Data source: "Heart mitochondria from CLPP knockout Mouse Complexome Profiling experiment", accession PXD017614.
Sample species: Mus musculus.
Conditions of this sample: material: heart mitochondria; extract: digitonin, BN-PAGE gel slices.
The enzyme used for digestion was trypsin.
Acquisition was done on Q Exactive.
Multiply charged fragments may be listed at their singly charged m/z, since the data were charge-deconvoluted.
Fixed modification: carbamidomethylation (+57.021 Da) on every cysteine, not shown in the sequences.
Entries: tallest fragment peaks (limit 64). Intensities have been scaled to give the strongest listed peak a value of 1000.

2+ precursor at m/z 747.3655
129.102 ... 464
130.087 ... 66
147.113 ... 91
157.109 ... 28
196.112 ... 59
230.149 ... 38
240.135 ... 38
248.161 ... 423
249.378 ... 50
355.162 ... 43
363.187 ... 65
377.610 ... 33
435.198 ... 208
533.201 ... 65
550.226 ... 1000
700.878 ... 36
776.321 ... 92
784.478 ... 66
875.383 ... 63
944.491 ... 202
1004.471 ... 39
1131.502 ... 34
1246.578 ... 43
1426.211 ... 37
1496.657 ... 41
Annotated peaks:
y1 +K 147.113
y2 +T 248.161
y3 +D 363.187
b3 +RYD 435.198
b4 +D 550.226
b6 +PE 776.321
b7 +V 875.383
b10 +QKD 1246.578
y1-H2O 129.102
y1-NH3 130.087
y2-H2O 230.149
b4-NH3 533.201
ID: RYDDPEVQKDTK
How sure: 0.99
Mods: none | Bond coverage: 7 of 11 | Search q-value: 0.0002 | Organism: Mus musculus | Neutral mass: 1492.716 Da | Stretches of unproven order: R1-D3, P5-E6, Q8-K9